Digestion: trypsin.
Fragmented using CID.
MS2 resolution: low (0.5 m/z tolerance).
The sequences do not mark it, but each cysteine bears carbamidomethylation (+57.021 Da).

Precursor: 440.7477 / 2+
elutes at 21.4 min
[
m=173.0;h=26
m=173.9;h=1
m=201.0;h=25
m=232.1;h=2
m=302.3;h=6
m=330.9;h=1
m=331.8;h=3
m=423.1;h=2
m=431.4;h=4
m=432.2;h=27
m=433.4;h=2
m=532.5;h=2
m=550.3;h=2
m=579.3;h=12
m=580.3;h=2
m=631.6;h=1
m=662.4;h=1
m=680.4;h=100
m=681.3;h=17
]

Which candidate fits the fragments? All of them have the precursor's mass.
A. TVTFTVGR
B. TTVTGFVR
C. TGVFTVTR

A = TVTFTVGR.

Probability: 0.99
Interpreted peaks: a2 173.0, b2 201.0, y2 232.1, b3 302.3, y6-H2O++ 331.8, b4-H2O 431.4, y4 432.2, b5 550.3, y5 579.3, y5 iso1 580.3, y6-H2O 662.4, y6 680.4, y6 iso1 681.3